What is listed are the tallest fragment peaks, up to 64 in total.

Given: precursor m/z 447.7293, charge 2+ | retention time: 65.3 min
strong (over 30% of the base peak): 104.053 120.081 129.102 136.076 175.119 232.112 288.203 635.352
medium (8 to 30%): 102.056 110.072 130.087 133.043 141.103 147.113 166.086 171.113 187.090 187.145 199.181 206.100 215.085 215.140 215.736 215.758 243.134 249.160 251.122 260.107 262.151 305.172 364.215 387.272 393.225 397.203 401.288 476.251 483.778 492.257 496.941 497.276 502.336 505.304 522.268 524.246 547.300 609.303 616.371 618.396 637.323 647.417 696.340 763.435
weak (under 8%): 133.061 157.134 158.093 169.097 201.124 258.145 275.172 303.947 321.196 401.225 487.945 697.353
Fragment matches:
232.112  a2+
635.352  y5+
175.119  y1+
120.081  imm F
522.268  y4+
133.043  a1+
260.107  b2+
393.225  y3+
102.056  imm E
158.093  y1-NH3+
Sequence: C(cam)VLEAFR (0.98)
Cleavages seen: 4 of 6
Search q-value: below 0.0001
Protein: Antiviral innate immune response receptor RIG-I (Rigi, Q6Q899)
Residues: 681-687
Species: Mus musculus

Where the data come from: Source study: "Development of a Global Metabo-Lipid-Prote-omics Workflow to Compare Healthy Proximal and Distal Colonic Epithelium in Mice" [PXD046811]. Organism: Mus musculus. Sample details: genotype: wild type; health: healthy. The peptides come from proteins digested with trypsin. The spectra come from Q Exactive HF-X, and fragmentation was by HCD.